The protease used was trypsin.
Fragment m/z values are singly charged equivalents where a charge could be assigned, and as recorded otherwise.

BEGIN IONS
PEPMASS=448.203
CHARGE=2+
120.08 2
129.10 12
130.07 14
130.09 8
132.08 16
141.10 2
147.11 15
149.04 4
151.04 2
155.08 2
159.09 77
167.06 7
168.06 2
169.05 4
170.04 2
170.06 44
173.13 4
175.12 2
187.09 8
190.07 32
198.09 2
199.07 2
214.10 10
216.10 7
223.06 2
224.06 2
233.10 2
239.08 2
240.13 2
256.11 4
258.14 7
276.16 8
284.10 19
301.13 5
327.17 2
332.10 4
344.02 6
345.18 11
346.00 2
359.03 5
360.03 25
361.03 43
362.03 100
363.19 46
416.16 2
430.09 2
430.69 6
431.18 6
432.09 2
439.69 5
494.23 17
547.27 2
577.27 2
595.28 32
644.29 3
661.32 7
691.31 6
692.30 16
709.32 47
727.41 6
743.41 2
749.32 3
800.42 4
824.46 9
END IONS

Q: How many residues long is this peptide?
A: Residue count: 7.

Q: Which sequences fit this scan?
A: WNTMSEK
Match probability: 0.99

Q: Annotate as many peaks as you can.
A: 129.10: y1-H2O, 130.09: y1-NH3, 147.11: y1, 159.09: Imm-W, 198.09: internal NT-H2O, 216.10: internal NT, 233.10: internal TM, 258.14: y2-H2O, 276.16: y2, 284.10: b2-NH3, 301.13: b2, 345.18: y3-H2O, 363.19: y3, 439.69: p-NH3^2, 494.23: y4, 577.27: y5-H2O, 595.28: y5, 691.31: y6-H2O, 692.30: y6-NH3, 709.32: y6

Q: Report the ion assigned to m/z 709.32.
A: What appears at m/z 709.32 is y6, namely the last 6 residues (NTMSEK), charge 1+.

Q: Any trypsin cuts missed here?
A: No.

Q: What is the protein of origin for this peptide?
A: High mobility group protein DSP1-like isoform X1 (LOC126912596, A0A9R0EAG9, Spodoptera frugiperda), residues 357 to 363 (other genes whose proteins hold it: 2).